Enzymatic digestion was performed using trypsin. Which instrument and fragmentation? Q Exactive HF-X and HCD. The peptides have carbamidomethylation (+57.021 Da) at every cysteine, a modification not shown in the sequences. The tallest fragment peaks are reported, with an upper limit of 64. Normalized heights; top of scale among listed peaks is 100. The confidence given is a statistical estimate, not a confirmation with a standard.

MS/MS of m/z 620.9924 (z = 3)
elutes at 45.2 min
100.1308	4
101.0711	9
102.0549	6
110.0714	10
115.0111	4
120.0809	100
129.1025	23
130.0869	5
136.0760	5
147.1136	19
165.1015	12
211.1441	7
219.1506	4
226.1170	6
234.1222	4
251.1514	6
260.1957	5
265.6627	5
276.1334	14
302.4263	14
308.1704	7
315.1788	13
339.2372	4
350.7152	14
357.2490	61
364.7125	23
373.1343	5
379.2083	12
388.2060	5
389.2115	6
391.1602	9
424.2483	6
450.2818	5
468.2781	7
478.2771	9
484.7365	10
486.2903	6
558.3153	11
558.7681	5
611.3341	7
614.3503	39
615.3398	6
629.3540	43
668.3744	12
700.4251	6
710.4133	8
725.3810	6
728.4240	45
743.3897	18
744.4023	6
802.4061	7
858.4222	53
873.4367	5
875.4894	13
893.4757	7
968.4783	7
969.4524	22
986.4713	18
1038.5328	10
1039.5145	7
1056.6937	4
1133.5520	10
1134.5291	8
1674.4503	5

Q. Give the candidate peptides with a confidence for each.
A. LHHGLAVFQDEGAEPLK
Confidence: high, 99%

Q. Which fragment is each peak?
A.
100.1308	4 [?]
101.0711	9 [immonium Q]
102.0549	6 [immonium E]
110.0714	10 [immonium H]
115.0111	4 [?]
120.0809	100 [immonium F]
129.1025	23 [y1-H2O]
130.0869	5 [y1-NH3]
136.0760	5 [?]
147.1136	19 [y1]
165.1015	12 [?]
211.1441	7 [internal PL]
219.1506	4 [?]
226.1170	6 [?]
234.1222	4 [?]
251.1514	6 [b2]
260.1957	5 [y2]
265.6627	5 [?]
276.1334	14 [internal FQ]
302.4263	14 [?]
308.1704	7 [internal HGL]
315.1788	13 [b6^2+]
339.2372	4 [y3-H2O]
350.7152	14 [?]
357.2490	61 [y3]
364.7125	23 [b7^2+]
373.1343	5 [internal QDE]
379.2083	12 [internal HGLA]
388.2060	5 [b3]
389.2115	6 [?]
391.1602	9 [internal FQD]
424.2483	6 [?]
450.2818	5 [?]
468.2781	7 [y4-H2O]
478.2771	9 [?]
484.7365	10 [y9-H2O^2+]
486.2903	6 [y4]
558.3153	11 [b5]
558.7681	5 [y10-NH3^2+]
611.3341	7 [b6-H2O]
614.3503	39 [y6]
615.3398	6 [?]
629.3540	43 [b6]
668.3744	12 [?]
700.4251	6 [a7]
710.4133	8 [b7-H2O]
725.3810	6 [y7-H2O]
728.4240	45 [b7]
743.3897	18 [y7]
744.4023	6 [?]
802.4061	7 [?]
858.4222	53 [y8]
873.4367	5 [?]
875.4894	13 [b8]
893.4757	7 [?]
968.4783	7 [y9-H2O]
969.4524	22 [y9-NH3]
986.4713	18 [y9]
1038.5328	10 [?]
1039.5145	7 [?]
1056.6937	4 [?]
1133.5520	10 [y10]
1134.5291	8 [?]
1674.4503	5 [?]